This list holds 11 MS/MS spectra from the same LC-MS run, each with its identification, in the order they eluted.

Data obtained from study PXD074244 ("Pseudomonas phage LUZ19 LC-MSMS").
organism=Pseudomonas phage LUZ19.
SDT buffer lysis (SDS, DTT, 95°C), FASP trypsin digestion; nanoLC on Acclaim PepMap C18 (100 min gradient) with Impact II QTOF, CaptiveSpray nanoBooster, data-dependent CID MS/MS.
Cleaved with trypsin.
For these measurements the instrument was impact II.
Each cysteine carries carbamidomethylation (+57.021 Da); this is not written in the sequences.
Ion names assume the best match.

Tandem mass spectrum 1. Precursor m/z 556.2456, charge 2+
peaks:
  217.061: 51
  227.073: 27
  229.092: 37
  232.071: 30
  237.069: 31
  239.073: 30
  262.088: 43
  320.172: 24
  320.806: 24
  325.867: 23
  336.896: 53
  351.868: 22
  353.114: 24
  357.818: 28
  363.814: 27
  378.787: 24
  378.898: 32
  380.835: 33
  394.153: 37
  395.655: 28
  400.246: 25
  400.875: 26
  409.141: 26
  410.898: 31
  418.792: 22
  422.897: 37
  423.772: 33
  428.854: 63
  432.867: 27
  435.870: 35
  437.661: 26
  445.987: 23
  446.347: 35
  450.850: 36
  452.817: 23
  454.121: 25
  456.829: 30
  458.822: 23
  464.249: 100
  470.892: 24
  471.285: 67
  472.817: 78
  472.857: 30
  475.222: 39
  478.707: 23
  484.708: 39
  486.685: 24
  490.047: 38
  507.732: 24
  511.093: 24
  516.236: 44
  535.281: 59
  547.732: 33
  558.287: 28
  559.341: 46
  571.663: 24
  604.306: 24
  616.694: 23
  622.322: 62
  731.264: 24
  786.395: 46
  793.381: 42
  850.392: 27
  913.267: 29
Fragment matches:
ion	m/z
y4	464.249
y5	535.281
y6	622.322
y8	793.381
y9	850.392
b2	262.088
y5-CH4SO	471.285
y6-H2O	604.306
p-NH3++	547.732
Proposed peptide: M[Oxidation]NGGNSAGM[Oxidation]LK (confidence 99%)
Error: -2.8 ppm
Matched intensity: 21%
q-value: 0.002

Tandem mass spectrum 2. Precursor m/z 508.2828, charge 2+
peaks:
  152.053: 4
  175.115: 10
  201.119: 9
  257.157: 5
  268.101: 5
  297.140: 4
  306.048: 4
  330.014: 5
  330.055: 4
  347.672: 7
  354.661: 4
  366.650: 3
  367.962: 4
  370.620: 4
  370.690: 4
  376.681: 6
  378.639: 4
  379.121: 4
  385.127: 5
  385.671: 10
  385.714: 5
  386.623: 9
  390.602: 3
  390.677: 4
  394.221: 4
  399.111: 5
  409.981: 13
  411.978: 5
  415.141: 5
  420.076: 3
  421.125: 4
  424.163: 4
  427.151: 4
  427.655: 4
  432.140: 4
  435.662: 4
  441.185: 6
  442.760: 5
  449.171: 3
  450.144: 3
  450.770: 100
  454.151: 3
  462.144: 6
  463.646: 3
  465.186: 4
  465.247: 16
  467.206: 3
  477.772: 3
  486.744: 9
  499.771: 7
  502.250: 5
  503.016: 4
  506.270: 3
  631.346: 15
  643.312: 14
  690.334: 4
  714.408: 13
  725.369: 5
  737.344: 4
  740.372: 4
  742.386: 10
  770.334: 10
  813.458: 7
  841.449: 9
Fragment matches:
ion	m/z
y6	631.346
y8++	450.770
b6	643.312
b7	742.386
b8	841.449
y2-NH3	257.157
y7-NH3++	385.714
a2	201.119
a8	813.458
p-NH3++	499.771
Proposed peptide: DLRGSNVVR (confidence 95%)
Error: -5.9 ppm
Matched intensity: 39%
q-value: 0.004

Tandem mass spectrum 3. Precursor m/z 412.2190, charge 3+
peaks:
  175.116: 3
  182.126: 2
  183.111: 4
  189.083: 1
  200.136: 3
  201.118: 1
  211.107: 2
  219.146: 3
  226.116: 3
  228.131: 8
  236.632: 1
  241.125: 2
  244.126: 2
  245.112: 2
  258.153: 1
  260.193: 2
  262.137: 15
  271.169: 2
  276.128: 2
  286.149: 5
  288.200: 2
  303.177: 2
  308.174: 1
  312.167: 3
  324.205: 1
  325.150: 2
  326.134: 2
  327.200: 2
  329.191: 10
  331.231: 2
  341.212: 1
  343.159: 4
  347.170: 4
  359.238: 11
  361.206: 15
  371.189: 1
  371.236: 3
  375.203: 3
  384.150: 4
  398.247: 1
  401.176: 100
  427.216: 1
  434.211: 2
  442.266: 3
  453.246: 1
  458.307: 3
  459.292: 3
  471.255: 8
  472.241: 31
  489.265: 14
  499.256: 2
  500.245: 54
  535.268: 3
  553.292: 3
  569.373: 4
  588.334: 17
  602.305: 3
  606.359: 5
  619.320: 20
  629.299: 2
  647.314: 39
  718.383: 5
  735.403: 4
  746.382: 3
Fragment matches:
ion	m/z
y2	262.137
y3	361.206
y4	489.265
y5	588.334
y6	735.403
b2	286.149
b3	401.176
b4	500.245
b5	647.314
b6	746.382
y2-H2O	244.126
y2-NH3	245.112
y4-H2O	471.255
y4-NH3	472.241
y6-NH3	718.383
b3-NH3	384.150
b5-H2O	629.299
a2	258.153
a5	619.320
int VQV	327.200
int QVD	343.159
int FVQ	375.203
Proposed peptide: REDVFVQVDK (confidence 99%)
Error: -0.1 ppm
Matched intensity: 74%
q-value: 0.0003

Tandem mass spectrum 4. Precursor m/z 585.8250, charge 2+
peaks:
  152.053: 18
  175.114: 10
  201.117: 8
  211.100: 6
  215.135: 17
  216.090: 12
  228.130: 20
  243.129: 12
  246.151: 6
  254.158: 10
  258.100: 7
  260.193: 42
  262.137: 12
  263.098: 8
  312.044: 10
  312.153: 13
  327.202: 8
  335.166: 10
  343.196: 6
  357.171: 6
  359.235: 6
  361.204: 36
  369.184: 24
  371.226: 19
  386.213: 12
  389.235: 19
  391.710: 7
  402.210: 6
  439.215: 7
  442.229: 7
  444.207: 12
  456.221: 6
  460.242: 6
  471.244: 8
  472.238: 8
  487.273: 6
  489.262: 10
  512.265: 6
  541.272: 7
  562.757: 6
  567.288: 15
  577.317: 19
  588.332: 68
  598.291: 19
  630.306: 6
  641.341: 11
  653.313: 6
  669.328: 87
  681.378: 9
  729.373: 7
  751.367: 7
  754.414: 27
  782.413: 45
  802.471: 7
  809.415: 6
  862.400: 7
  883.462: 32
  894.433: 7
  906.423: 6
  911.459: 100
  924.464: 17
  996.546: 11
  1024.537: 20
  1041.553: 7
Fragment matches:
ion	m/z
y2	260.193
y3	389.235
y8	802.471
b2	254.158
b3	369.184
b5	541.272
b6	598.291
b7	669.328
b7++	335.166
b8	782.413
b8++	391.710
b9	911.459
b10	1024.537
y3-H2O	371.226
y10-H2O	996.546
b5-H2O++	262.137
b9-NH3	894.433
a8	754.414
a9	883.462
p-NH3++	577.317
Proposed peptide: RPDTAGAIELK (confidence 99%)
Error: -4.3 ppm
Matched intensity: 52%
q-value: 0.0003

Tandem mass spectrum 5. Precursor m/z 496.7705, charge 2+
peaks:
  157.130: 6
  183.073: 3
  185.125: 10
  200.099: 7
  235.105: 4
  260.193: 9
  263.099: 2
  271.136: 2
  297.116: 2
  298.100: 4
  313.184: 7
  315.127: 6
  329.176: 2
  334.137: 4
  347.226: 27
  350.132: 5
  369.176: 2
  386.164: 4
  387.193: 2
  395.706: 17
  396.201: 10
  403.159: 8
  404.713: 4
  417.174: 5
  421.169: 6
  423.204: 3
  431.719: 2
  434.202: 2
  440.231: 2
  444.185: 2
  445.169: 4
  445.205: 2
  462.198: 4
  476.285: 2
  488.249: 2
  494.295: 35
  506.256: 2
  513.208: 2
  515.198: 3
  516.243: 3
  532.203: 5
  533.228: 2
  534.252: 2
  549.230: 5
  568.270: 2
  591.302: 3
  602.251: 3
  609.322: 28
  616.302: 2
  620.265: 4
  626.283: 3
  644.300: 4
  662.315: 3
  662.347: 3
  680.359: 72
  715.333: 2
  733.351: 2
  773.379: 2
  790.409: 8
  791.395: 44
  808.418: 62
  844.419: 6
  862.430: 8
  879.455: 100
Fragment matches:
ion	m/z
y2	260.193
y3	347.226
y4	494.295
y5	609.322
y6	680.359
y7	808.418
y7++	404.713
y8	879.455
y8++	440.231
b3	313.184
b7	733.351
y4-H2O	476.285
y6-H2O	662.347
y7-H2O	790.409
y7-NH3	791.395
y7-H2O++	395.706
y7-NH3++	396.201
y8-NH3	862.430
y8-NH3++	431.719
b7-H2O	715.333
int FS	235.105
int QAD	315.127
int ADF	334.137
int DFS	350.132
int AQAD	386.164
int ADFS	421.169
int QADF	462.198
Proposed peptide: IAQADFSLK (confidence 99%)
Error: -7.4 ppm
Matched intensity: 79%
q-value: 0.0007

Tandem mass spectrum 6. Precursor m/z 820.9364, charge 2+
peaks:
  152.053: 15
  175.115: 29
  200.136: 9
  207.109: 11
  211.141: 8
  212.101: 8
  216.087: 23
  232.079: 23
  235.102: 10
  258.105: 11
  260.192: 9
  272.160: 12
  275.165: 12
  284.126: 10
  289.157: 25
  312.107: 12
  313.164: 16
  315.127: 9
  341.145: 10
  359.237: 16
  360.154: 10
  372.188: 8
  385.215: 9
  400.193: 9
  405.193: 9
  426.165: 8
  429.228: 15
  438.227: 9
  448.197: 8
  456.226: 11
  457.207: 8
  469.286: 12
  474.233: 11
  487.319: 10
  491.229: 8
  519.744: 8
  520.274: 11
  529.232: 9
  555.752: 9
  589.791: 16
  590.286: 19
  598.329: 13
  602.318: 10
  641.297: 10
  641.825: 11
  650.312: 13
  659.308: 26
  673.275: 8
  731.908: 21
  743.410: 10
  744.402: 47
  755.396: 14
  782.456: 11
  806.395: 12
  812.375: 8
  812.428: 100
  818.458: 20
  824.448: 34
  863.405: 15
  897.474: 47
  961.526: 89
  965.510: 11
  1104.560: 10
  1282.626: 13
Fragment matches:
ion	m/z
y1	175.115
y3	359.237
y5	602.318
y7	744.402
b4	469.286
b5	598.329
b7	782.456
b8	897.474
b10++	520.274
b12	1282.626
b12++	641.825
p-NH3++	812.428
int ANE	315.127
Proposed peptide: RLAQEALDAANEALR (confidence 90%)
Error: -3.6 ppm
Matched intensity: 31%
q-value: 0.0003

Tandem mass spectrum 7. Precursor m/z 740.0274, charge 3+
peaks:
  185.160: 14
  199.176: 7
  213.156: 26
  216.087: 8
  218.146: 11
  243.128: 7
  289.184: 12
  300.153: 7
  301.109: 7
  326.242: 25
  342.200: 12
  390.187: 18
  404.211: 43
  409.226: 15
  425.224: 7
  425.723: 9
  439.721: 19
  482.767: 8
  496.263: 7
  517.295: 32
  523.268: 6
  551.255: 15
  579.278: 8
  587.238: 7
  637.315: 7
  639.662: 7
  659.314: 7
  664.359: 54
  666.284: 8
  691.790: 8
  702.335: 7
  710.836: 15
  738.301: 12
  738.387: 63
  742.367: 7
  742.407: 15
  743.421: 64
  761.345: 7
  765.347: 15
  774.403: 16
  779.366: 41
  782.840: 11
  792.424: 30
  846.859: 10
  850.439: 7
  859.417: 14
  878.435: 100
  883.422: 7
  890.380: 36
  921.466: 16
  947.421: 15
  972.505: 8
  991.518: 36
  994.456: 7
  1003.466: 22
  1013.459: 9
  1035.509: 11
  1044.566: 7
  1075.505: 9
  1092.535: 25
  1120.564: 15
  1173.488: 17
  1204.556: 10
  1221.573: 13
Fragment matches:
ion	m/z
y3	409.226
y4	523.268
y5	637.315
y9	1013.459
y10	1173.488
y10++	587.238
y13++	782.840
y14++	846.859
y15++	890.380
y17++	1003.466
y18+++	702.335
b2	213.156
b3	326.242
y17-H2O++	994.456
Proposed peptide: LVLLSQEYVCMSASNNPHR (confidence 99%)
Error: -3.0 ppm
Matched intensity: 18%
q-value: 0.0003

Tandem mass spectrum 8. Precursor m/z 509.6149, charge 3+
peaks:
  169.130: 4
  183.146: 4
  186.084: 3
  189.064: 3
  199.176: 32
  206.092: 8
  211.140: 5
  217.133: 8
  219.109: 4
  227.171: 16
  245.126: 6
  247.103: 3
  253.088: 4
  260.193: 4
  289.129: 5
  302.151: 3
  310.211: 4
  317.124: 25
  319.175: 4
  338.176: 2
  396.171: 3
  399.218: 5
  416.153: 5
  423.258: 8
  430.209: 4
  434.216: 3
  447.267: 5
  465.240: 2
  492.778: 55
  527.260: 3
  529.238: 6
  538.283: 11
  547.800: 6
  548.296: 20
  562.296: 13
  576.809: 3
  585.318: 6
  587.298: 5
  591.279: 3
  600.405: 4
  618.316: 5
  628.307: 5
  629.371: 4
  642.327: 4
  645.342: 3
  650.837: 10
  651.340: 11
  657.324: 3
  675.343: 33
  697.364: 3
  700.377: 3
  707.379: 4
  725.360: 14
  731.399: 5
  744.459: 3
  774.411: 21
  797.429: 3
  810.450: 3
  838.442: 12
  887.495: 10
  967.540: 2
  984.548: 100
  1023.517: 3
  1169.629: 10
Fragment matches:
ion	m/z
y2	260.193
y3	423.258
y4	538.283
y5	675.343
y5++	338.176
y6	774.411
y7	887.495
y8	984.548
y8++	492.778
y10	1169.629
y10++	585.318
y11++	650.837
y12++	707.379
y9-H2O++	547.800
y9-NH3++	548.296
y10-NH3++	576.809
y11-NH3++	642.327
int LMG	302.151
int PLV	310.211
int MGQ	317.124
int HDY	416.153
int LMGQ	430.209
int PLVH	447.267
int LVHD	465.240
int HDYL	529.238
int PLVHD	562.296
int PLVHDY	725.360
y11++ isotope	651.340
Proposed peptide: LLMGQPLVHDYLK (confidence 99%)
Error: -6.4 ppm
Matched intensity: 68%
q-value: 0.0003

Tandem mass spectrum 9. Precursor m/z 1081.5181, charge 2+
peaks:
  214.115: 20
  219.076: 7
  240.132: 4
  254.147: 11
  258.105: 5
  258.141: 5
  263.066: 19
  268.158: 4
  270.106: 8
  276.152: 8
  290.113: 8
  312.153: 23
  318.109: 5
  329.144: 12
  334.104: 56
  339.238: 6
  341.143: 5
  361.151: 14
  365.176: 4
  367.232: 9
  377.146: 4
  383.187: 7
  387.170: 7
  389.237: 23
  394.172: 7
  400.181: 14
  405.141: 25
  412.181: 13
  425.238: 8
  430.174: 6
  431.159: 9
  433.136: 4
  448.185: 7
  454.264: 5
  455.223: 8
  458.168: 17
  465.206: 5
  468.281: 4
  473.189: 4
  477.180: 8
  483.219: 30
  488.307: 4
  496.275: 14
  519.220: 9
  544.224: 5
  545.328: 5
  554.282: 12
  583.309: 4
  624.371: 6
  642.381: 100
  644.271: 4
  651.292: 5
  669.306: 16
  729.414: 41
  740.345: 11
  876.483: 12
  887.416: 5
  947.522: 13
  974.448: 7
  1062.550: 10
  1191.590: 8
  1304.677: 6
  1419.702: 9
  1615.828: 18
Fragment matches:
ion	m/z
y2	276.152
y3	389.237
y4	488.307
y5	545.328
y6	642.381
y7	729.414
y8	876.483
y9	947.522
y10	1062.550
y11	1191.590
y12	1304.677
y13	1419.702
y15	1615.828
b3	214.115
b4	361.151
b7	644.271
y2-H2O	258.141
y6-H2O	624.371
b5-CH4SO	412.181
b5-H2O	458.168
b6-CH4SO	483.219
int PVD	312.153
int AM[Oxidation]D	334.104
int PGVL	367.232
int AAM[Oxidation]D	405.141
int PVDL	425.238
int M[Oxidation]DAP	431.159
int DLED	473.189
int PGVLE	496.275
int PVDLE	554.282
int PVDLED	669.306
Proposed peptide: AAAM[Oxidation]DAPVDLEDAFSPGVLEK (confidence 99%)
Error: -1.5 ppm
Matched intensity: 70%
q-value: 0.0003

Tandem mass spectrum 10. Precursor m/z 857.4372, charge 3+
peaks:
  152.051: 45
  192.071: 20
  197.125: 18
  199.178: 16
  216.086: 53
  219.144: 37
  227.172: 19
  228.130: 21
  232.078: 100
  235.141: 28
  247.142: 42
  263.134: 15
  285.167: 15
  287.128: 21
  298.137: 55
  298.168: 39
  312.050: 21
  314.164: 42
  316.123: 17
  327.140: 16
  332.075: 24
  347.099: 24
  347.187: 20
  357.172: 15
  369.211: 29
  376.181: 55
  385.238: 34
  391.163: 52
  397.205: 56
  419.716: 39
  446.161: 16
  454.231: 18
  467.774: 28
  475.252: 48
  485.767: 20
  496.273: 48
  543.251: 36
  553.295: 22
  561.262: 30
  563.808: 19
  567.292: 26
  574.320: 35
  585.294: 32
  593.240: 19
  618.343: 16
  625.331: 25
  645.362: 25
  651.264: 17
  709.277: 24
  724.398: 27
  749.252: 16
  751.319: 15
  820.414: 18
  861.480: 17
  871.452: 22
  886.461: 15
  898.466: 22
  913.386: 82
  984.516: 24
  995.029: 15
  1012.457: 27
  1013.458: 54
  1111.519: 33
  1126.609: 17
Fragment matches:
ion	m/z
y4	567.292
y7	913.386
y8	1012.457
y9	1111.519
b2	247.142
b4	475.252
b5	574.320
b8	871.452
b11	1126.609
Proposed peptide: VFLDVPEAVVGAVYVVGCEFWSK (confidence 90%)
Error: -1.1 ppm
Matched intensity: 18%
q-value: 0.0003

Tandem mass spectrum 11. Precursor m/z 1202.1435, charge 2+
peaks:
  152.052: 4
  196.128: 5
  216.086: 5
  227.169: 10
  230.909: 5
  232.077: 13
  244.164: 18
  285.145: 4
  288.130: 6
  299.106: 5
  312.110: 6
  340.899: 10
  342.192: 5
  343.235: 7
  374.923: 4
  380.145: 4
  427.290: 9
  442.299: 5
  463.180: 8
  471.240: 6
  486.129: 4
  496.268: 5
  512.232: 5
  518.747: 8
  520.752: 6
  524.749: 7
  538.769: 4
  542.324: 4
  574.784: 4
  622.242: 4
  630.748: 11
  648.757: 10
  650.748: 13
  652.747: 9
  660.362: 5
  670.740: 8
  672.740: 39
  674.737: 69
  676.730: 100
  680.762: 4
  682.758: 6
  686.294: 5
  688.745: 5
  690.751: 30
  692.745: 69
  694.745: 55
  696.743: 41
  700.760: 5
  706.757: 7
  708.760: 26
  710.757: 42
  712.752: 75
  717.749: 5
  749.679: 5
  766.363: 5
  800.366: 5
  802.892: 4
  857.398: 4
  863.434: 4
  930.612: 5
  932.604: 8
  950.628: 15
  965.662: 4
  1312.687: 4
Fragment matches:
ion	m/z
y2	244.164
y3	343.235
y4	442.299
y12	1312.687
b4	427.290
b5	542.324
Proposed peptide: ILVTDYTWVDDTNIQLAVVPK (confidence 90%)
Error: -0.4 ppm
Matched intensity: 5%
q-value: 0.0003